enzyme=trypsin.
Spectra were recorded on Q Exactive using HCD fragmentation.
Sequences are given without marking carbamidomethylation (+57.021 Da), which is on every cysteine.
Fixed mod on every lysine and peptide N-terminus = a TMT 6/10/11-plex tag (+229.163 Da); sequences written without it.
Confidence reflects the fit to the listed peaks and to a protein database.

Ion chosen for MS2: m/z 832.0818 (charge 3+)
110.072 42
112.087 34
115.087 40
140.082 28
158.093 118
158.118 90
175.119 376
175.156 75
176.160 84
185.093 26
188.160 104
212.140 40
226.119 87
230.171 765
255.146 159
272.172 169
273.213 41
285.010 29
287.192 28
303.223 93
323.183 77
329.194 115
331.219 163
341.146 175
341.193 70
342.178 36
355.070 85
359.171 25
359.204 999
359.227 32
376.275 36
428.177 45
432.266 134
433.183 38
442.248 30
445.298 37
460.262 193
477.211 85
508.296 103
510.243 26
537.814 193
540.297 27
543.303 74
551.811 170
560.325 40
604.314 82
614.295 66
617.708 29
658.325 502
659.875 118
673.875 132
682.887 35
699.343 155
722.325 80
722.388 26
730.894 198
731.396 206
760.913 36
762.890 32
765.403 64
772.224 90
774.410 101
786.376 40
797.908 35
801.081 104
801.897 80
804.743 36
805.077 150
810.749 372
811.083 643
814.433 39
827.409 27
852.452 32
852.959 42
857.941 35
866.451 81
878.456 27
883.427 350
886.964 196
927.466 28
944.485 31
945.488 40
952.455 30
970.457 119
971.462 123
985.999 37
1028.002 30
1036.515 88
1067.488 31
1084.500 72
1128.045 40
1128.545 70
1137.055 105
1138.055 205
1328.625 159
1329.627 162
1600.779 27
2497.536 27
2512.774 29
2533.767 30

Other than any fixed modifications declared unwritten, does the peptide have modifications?
Yes. Reportable: oxidation on M3.

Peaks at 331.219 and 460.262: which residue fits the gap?
Difference 129.043, in line with glutamate (E) (residue mass 129.043).

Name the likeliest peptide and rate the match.
TEM[Oxidation]DKSPFNSPSPQDSPR (99%)

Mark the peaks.
- 175.119: y1
- 272.172: y2
- 359.204: y3
- 699.343: y6
- 786.376: y7
- 883.427: y8
- 970.457: y9
- 1084.500: y10
- 1328.625: y12
- 886.964: y14++
- 331.219: b1
- 460.262: b2
- 722.325: b4
- 540.297: b5++
- 762.890: b9++
- 158.093: y1-NH3
- 255.146: y2-NH3
- 341.193: y3-H2O
- 342.178: y3-NH3
- 952.455: y9-H2O
- 878.456: y14-NH3++
- 442.248: b2-H2O
- 658.325: b4-CH4SO
- 303.223: a1
- 432.266: a2
- 810.749: precursor-CH4SO+++
- 341.146: int. PQD
- 359.171: int. PFN
- 428.177: int. SPQD
- 560.325: int. DKS
- 112.087: imm R-NH3
- 230.171: intact tag
- 811.083: precursor-CH4SO+++ isotope
- 971.462: y9 isotope
- 1329.627: y12 isotope

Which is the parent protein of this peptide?
Nuclear factor 1 C-type (Nfic, P70255), residues 328 to 345.